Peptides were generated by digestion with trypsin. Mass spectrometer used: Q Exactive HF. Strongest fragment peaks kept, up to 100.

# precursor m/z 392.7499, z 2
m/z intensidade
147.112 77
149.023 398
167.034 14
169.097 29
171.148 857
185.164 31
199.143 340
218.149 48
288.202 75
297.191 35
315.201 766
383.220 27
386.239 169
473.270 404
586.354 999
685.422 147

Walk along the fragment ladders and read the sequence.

The 2+ precursor ion, m/z 392.7499, has neutral mass 783.485 Da.

y ladder as read from the C-terminus, with water plus a proton (19.018) as the base:
y1 147.112: +128.094 = K
y2 218.149: +71.037 = A
y3 315.201: +97.052 = P
y4 386.239: +71.038 = A
y5 473.270: +87.031 = S
y6 586.354: +113.084 = L/I
y7 685.422: +99.068 = V
MH+ - last y ion: 99.07 = V

This spectrum was matched to VVISAPAK, which has a computed mass of 783.485 Da. The mass differences alone cannot distinguish L from I.

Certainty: 99%
Ions assigned: 147.112 y_1 | 218.149 y_2 | 315.201 y_3 | 386.239 y_4 | 473.270 y_5 | 586.354 y_6 | 685.422 y_7 | 199.143 b_2 | 297.191 y_3-H2O | 171.148 a_2 | 169.097 int AP